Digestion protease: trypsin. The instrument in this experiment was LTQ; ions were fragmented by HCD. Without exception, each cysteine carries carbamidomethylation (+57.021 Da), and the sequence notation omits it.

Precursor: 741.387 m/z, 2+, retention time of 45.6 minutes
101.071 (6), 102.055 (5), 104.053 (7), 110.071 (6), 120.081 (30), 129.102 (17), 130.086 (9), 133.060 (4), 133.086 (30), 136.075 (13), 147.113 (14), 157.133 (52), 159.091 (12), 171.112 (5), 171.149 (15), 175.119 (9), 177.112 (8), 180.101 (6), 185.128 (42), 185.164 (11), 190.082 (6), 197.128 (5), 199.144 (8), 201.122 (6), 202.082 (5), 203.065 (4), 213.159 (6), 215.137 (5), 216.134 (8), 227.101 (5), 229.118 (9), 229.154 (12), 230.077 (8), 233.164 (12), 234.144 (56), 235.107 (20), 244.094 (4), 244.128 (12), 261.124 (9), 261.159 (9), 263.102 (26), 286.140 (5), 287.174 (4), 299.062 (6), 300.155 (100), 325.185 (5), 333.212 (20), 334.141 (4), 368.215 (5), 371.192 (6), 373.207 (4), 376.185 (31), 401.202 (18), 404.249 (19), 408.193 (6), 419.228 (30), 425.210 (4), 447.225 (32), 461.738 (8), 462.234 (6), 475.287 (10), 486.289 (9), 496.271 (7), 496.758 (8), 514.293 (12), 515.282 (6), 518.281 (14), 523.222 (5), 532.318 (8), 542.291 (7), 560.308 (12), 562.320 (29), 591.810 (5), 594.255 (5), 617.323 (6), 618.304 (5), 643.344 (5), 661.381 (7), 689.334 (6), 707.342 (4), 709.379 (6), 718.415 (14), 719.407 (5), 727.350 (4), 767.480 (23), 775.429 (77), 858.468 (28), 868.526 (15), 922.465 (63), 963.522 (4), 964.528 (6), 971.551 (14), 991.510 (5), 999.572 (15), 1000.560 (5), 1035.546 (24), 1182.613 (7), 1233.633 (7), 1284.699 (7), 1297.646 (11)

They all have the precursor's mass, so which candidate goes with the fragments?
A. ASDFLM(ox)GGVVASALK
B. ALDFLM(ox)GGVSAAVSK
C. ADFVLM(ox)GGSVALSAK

B, which is ALDFLM(ox)GGVSAAVSK. The number of matched b and y ions is 1 for A, 21 for B and 2 for C.

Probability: 99%
What each peak is:
300.155 b3+
775.429 y9+
922.465 y10+
234.144 y2+
157.133 a2+
185.128 b2+
447.225 b4+
376.185 int. LDF
419.228 a4+
120.081 immonium F
562.320 y6+
858.468 y10-CH4SO+
263.102 int. DF
1035.546 y11+
333.212 y3+
235.107 int. DF-CO
404.249 y4+
129.102 y1-H2O+
718.415 y8+
971.551 y11-CH4SO+
147.113 y1+
518.281 y11++
560.308 b5+
244.128 int. GVS
233.164 int. FL-CO
1297.646 y13+
475.287 y5+
261.124 int. LM(ox)
229.118 int. LD
261.159 int. FL
130.086 y1-NH3+
216.134 y2-H2O+
461.738 y10++
104.053 immonium M
661.381 y7+
1182.613 y12+
542.291 b5-H2O+
201.122 int. LD-CO
689.334 b6-H2O+
408.193 int. FLM(ox)
523.222 int. DFLM(ox)
171.112 int. AV
591.810 y12++
643.344 b6-CH4SO+
707.342 b6+